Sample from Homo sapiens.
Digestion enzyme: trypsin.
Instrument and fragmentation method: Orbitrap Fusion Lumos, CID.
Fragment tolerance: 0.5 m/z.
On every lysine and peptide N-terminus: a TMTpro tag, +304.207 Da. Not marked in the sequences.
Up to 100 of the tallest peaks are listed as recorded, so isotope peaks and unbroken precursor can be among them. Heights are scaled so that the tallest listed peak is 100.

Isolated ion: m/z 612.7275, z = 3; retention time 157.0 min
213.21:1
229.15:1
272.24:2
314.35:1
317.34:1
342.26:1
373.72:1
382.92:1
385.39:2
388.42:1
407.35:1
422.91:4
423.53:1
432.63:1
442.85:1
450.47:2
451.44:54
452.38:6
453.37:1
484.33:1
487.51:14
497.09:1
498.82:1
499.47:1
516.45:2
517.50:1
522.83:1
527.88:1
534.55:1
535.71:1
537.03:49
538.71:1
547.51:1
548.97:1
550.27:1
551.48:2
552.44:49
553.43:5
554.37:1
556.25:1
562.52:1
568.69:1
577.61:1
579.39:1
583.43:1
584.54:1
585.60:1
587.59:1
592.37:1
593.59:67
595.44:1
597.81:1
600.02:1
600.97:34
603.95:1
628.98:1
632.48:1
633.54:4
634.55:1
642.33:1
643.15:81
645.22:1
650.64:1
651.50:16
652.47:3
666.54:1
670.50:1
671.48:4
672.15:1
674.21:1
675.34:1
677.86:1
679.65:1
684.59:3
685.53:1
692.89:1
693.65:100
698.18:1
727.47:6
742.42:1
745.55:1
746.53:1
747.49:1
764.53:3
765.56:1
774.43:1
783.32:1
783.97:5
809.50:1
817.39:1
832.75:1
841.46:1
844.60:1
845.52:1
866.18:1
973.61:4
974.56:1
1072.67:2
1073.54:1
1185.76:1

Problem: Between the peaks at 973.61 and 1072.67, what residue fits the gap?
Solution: The separation is 99.06, consistent with valine (V) at residue mass 99.07.

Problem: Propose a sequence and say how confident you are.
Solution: VLDLVEVLVTK [0.99]

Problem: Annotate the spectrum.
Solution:
ion	m/z
b(10)²⁺	693.65
b(9)²⁺	643.15
b(8)²⁺	593.59
y(1)	451.44
b(7)²⁺	537.03
y(2)	552.44
y(3)	651.50
b(6)²⁺	487.51
b(4)-H2O	727.47
y(1)+i	452.38
y(2)+i	553.43
b(6)	973.61
y(3)-H2O	633.54
b(5)²⁺	422.91
b(10)-H2O²⁺	684.59
y(4)	764.53
y(3)+i	652.47
b(7)	1072.67
b(6)+i	974.56
y(3)-H2O+i	634.55
b(7)+i	1073.54
y(4)+i	765.56

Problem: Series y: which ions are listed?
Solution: y1, y2, y3 and y4.

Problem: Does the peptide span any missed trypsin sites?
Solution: It has none.

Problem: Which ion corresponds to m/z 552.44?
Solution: At m/z 552.44: y(2), corresponding to the last 2 residues (TK), charge 1+.

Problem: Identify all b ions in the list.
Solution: b5, b6, b7, b8, b9 and b10.